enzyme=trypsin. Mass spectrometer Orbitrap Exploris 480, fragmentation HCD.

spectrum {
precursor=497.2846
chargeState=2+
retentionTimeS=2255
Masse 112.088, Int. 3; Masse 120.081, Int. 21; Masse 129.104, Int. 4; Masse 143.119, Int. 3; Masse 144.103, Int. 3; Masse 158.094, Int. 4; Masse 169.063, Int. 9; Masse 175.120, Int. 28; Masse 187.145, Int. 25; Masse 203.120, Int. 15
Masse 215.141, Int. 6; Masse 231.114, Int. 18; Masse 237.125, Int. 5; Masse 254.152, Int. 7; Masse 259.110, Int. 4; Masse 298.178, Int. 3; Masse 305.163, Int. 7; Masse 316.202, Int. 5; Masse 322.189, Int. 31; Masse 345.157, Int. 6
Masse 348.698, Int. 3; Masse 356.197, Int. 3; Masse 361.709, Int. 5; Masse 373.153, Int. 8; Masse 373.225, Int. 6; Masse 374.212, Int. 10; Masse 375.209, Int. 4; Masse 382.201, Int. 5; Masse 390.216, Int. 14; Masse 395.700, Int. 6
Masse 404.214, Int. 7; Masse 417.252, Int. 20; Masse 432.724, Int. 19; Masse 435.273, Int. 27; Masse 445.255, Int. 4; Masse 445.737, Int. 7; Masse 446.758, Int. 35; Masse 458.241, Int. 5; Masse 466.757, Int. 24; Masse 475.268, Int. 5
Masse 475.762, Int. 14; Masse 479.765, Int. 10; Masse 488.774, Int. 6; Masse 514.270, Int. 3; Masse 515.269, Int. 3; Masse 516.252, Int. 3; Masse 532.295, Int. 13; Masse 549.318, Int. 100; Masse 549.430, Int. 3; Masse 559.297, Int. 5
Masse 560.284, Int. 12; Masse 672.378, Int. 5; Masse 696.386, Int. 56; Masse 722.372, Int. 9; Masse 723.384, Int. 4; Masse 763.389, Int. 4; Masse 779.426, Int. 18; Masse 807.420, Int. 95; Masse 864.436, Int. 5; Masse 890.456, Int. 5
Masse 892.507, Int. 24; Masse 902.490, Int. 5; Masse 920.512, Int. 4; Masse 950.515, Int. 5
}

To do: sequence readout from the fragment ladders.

From precursor m/z 497.2846 and charge 2+, the neutral mass comes to 992.555 Da.

Beginning at water plus a proton (19.018), read the y ions from the C-terminus:
y1 175.120: +156.102 = R
y2 322.189: +147.069 = F
y3 435.273: +113.084 = L/I
y4 549.318: +114.045 = N
y5 696.386: +147.068 = F
y6 779.426: +83.040 = T(-18.01)
y7 892.507: +113.081 = L/I
Gap between the last y ion and the whole peptide (MH+): 101.05 = T

For the b series, read from the N-terminus and start from a proton (1.007):
b2 215.141: +214.134 = a gap that could be L/I + T
b3 298.178: +83.037 = T(-18.01)
b5 559.297: +261.119 = a gap that could be F + N
b6 672.378: +113.081 = L/I
Remainder from the last b ion to MH+ minus water: 303.17 = a gap that could be F + R

This spectrum was matched to TLT[-18.0106]FNIFR, which has a computed mass of 992.544 Da. Telling L from I takes more than these masses.

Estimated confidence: fairly confident
Fragment ions:
m/z 549.318: y4
m/z 696.386: y5
m/z 446.758: y7(2+)
m/z 322.189: y2
m/z 175.120: y1
m/z 435.273: y3
m/z 187.145: a2
m/z 892.507: y7
m/z 120.081: F immonium
m/z 231.114: int. T[-18.0106]F
m/z 779.426: y6
m/z 203.120: int. T[-18.0106]F-28
m/z 390.216: y6(2+)
m/z 532.295: y4-17
m/z 305.163: y2-17
m/z 345.157: int. T[-18.0106]FN
m/z 488.774: parent-17(2+)
m/z 215.141: b2
m/z 559.297: b5
m/z 672.378: b6
m/z 458.241: int. LT[-18.0106]FN
m/z 158.094: y1-17
m/z 348.698: y5(2+)
m/z 112.088: R-17 immonium
m/z 298.178: b3